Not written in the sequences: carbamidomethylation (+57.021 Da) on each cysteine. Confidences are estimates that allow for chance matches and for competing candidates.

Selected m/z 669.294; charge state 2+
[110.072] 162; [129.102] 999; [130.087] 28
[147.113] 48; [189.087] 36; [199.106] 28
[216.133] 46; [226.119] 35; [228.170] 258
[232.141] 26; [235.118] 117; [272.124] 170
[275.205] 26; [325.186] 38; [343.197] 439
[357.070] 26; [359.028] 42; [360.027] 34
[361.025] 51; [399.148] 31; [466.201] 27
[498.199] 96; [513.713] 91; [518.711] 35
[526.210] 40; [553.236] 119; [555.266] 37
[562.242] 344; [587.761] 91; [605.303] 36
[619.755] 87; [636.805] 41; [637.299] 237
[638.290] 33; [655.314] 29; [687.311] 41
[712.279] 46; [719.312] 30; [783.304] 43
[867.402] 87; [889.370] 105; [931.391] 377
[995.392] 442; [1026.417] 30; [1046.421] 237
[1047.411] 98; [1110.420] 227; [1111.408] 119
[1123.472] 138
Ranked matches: {"VKDPDAADM[+15.9949]M[+15.9949]GR": 0.99}
Mods: oxidation on M9 and oxidation on M10 | Theoretical neutral mass: 1336.5751 Da | Explained intensity: 47% | Backbone bonds with an ion: 7 of 11 | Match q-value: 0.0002 | Neutral mass: 1336.573 Da | Stretches of unproven order: P4-D5, A7-D8, G11-R12
Fragment assignments:
232.141	y2
526.210	y4
712.279	y6
783.304	y7
995.392	y9
498.199	y9(2+)
1110.420	y10
619.755	y11(2+)
228.170	b2
343.197	b3
555.266	b5
719.312	y7-CH4SO
931.391	y9-CH4SO
466.201	y9-CH4SO(2+)
1046.421	y10-CH4SO
587.761	y11-CH4SO(2+)
325.186	b3-H2O
637.299	parent-CH4SO(2+)
399.148	int. DPDA

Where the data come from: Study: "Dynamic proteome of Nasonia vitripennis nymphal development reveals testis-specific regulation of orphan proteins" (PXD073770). The sample was taken from Nasonia vitripennis. Protease used: trypsin. The instrument was Q Exactive HF.